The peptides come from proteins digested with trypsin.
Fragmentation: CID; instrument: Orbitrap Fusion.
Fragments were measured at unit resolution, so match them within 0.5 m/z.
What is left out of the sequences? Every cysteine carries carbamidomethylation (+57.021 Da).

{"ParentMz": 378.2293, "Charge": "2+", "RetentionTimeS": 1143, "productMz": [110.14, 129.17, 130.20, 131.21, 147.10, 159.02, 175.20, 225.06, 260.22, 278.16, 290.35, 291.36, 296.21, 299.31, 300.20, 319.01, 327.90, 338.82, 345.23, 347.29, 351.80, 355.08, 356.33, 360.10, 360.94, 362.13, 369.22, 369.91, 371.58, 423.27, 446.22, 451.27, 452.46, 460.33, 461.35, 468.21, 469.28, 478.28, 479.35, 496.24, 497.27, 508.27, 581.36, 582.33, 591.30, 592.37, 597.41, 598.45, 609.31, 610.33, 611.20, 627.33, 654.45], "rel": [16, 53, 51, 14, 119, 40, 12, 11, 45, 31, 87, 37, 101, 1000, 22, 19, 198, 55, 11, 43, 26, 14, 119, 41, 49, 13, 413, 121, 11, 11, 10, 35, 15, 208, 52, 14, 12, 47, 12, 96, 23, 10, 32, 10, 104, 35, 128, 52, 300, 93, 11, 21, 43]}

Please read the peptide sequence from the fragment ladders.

A precursor at m/z 378.2293 with charge 2+ means a neutral mass of 754.444 Da.

y series, read from the C-terminus, starting from water plus a proton (19.018):
y1 147.10: +128.08 = K/Q
y2 260.22: +113.12 = L/I
y4 460.33: +200.11 = perhaps A + E, or L/I + S, or T + V (order unknown)
y5 597.41: +137.08 = H
y6 654.45: +57.04 = G
Final y -> MH+: 101.00 = T

In the b series, reading runs from the N-terminus and begins at a proton (1.007):
b2 159.02: +158.01 = perhaps A + S, or G + T (order unknown)
b3 296.21: +137.19 = H
b5 496.24: +200.03 = perhaps A + E, or L/I + S, or T + V (order unknown)
b6 609.31: +113.07 = L/I
MH+ less water exceeds the last b ion by 128.13, corresponding to K/Q

Reading, N- to C-terminus: TGH<gap 200.03>L(K/Q) (unresolved stretches are given as masses). Each L may be isoleucine.

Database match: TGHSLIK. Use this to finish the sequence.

- SL: calculated 200.116, observed 200.03
The whole peptide comes to 754.434 Da, against 754.444 measured.

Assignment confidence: fairly high, 95%
Fragment annotation:
mz,ion
129.17,y1-H2O
147.10,y1
159.02,b2
260.22,y2
278.16,b3-H2O
290.35,y5-H2O++
296.21,b3
299.31,y5++
327.90,y6++
356.33,y3-NH3
369.22,precursor-H2O++
460.33,y4
461.35,y4 isotope
478.28,b5-H2O
479.35,b5-H2O isotope
496.24,b5
497.27,b5 isotope
581.36,a6
591.30,b6-H2O
592.37,b6-H2O isotope
597.41,y5
598.45,y5 isotope
609.31,b6
610.33,b6 isotope
654.45,y6